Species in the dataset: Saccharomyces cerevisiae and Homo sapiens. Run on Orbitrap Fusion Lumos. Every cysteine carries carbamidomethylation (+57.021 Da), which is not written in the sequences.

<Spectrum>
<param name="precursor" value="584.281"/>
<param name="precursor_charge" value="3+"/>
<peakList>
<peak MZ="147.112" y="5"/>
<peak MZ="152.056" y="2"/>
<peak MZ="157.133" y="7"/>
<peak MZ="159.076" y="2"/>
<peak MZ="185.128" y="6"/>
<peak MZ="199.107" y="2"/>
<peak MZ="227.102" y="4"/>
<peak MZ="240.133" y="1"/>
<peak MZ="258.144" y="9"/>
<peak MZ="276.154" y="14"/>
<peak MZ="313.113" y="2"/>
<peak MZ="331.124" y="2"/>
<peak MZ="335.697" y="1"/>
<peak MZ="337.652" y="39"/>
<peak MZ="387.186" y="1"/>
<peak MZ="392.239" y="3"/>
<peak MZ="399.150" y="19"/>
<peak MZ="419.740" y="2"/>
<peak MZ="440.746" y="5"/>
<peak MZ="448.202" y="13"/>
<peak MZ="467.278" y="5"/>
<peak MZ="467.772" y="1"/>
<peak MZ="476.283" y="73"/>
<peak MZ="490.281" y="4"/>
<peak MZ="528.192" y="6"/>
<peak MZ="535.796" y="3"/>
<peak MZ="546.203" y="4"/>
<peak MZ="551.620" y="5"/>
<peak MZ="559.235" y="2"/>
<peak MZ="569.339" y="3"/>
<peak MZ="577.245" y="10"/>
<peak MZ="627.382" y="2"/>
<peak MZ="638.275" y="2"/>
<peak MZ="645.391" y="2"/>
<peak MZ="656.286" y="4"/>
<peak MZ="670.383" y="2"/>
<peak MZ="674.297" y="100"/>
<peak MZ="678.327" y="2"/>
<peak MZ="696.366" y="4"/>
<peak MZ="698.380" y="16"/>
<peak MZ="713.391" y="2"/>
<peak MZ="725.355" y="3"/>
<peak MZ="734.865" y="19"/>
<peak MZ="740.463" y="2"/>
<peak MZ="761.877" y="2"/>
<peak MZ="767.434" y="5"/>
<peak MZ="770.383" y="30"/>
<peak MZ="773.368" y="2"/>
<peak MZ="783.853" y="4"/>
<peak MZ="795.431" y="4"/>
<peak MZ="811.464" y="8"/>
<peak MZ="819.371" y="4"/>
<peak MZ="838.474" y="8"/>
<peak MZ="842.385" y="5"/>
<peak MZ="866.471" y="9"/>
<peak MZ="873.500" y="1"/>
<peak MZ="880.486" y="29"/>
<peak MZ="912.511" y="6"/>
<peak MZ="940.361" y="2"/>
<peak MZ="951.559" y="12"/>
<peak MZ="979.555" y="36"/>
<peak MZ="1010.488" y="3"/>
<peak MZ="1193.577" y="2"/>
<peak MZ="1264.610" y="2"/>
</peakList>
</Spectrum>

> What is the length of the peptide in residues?
Residues: 15.

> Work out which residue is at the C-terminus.
Lysine, K.

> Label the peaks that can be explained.
674.297 is y6+ | 337.652 is y6++ | 979.555 is b9-H3PO4+ | 770.383 is y14-H3PO4++ | 880.486 is b8-H3PO4+ | 399.150 is int PEGD | 734.865 is y13-H3PO4++ | 698.380 is b6+ | 276.154 is y2+ | 448.202 is y4+ | 577.245 is y5+ | 258.144 is y2-H2O+ | 811.464 is b7+ | 157.133 is a2+ | 185.128 is b2+ | 528.192 is int PEGDE | 440.746 is b8-H3PO4++ | 147.112 is y1+ | 551.620 is parent-H3PO4+++ | 842.385 is y8-H3PO4+ | 819.371 is y14++ | 783.853 is y13++ | 656.286 is y6-H2O+ | 490.281 is b9-H3PO4++ | 227.102 is int PE | 569.339 is b5+ | 199.107 is int PE-CO | 773.368 is y7+ | 940.361 is y8+ | 559.235 is y5-H2O+ | 678.327 is y12-H3PO4++ | 670.383 is a6+ | 387.186 is y7++

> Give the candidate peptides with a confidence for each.
IALRDEIS[Phospho]VPEGDEK (99%)

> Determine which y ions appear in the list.
y1, y2, y4, y5, y6, y7, y8, y13 and y14.

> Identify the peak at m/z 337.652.
At m/z 337.652 the ion is y6++, which denotes the last 6 residues (PEGDEK), charge 2+.